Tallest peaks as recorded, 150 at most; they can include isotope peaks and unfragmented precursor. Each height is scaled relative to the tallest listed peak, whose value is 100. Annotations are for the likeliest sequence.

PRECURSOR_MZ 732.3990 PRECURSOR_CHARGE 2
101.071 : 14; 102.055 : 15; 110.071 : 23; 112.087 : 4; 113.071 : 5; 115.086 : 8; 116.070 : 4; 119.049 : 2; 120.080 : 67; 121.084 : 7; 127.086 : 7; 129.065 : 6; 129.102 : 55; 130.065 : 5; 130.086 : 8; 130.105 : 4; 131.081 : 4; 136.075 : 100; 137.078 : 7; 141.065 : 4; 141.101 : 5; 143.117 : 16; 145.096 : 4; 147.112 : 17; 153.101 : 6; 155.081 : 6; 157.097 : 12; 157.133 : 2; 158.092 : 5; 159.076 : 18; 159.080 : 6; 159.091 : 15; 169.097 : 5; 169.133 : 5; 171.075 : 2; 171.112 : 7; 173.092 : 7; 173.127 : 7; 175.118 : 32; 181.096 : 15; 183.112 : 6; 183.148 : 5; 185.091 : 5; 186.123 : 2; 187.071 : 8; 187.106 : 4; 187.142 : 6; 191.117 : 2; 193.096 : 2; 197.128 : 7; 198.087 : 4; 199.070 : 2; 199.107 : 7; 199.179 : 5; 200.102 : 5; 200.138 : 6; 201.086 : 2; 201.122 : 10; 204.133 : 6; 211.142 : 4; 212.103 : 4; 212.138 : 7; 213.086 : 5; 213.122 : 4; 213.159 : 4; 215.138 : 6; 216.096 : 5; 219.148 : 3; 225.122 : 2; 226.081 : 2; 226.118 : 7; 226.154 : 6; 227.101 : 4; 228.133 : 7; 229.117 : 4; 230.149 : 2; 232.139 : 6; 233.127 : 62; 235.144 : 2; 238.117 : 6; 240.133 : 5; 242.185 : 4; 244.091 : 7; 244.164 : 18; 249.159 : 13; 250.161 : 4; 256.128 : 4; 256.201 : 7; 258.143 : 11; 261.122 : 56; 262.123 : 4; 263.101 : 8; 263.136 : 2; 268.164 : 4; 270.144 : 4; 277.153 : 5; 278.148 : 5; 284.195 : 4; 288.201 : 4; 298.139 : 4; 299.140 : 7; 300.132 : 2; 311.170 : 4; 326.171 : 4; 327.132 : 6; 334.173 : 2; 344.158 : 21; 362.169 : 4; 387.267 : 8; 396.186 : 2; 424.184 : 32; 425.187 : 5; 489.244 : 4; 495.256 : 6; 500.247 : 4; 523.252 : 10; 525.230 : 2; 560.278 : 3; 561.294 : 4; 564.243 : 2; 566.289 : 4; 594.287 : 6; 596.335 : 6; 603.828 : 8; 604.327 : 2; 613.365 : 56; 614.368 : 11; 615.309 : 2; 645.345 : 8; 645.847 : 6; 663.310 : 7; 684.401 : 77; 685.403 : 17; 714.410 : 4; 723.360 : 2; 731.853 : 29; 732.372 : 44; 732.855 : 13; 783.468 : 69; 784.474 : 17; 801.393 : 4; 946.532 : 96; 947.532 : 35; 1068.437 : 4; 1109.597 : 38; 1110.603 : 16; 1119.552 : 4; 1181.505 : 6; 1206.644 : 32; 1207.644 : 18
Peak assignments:
y1: 175.12
y2: 288.20
y3: 387.27
y5: 613.37
y6: 684.40
y7: 783.47
y8: 946.53
y9: 1109.60
y10: 1206.64
y10^2: 603.83
b2: 157.10
b3: 258.14
y1-NH3: 158.09
y5-NH3: 596.34
y11-H2O^2: 645.35
b3-H2O: 240.13
b5-H2O: 500.25
b6-H2O: 663.31
a2: 129.10
a3: 230.15
GT-CO internal: 131.08
GT-H2O internal: 141.07
AP-CO internal: 141.10
VA-CO internal: 143.12
GT internal: 159.08
AP internal: 169.10
VA internal: 171.11
TP-H2O internal: 181.10
TP internal: 199.11
EV-CO internal: 201.12
VL internal: 213.16
PE internal: 227.10
EV internal: 229.12
PY-CO internal: 233.13
YV-CO internal: 235.14
GTP-H2O internal: 238.12
GTP internal: 256.13
PY internal: 261.12
YV internal: 263.14
VAP internal: 268.16
APE internal: 298.14
YY-CO internal: 299.14
PEV internal: 326.17
YY internal: 327.13
YVA internal: 334.17
TPY-H2O internal: 344.16
TPY internal: 362.17
PYY internal: 424.18
PYYV internal: 523.25
TPYY internal: 525.23
PYYVA internal: 594.29
Imm-E: 102.06
Imm-R-NH3: 112.09
Imm-Y: 136.08
a2 M+1: 130.11
Imm-Y M+1: 137.08
PY internal M+1: 262.12
PYY internal M+1: 425.19
y10^2 M+1: 604.33
y5 M+1: 614.37
y11-H2O^2 M+1: 645.85
y6 M+1: 685.40
y7 M+1: 784.47
y8 M+1: 947.53
y9 M+1: 1110.60
y10 M+1: 1207.64
Proposed peptide: VGTPYYVAPEVLR
Posterior probability: 0.99
Modified residues: none
Formula: C69H106N16O19
Theoretical neutral mass: 1462.7820 Da
Error: +1.0 ppm
Cleavages seen: 10 of 12
Protein: Uncharacterized protein (PHATRDRAFT_25067, B7FR38)
Taxon: Phaeodactylum tricornutum
Observed mass: 1462.783 Da
Residues the ladder does not order: V1-G2, P9-E10

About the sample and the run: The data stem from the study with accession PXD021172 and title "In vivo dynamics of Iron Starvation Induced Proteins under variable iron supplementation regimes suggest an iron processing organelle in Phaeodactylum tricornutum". Derived from Phaeodactylum tricornutum. The study follows the in vivo localisation of fluorescently tagged iron starvation induced proteins in the diatom Phaeodactylum tricornutum under different iron sources and iron status. A global proteomic analysis compared iron-deficient cells with iron-deficient cells exposed to the siderophore-analogue gallium-desferrichrome (Ga(III)-DFCH) to identify cellular responses to siderophores. The sample: material: cells. Digested with trypsin. These spectra were measured on Q Exactive Plus.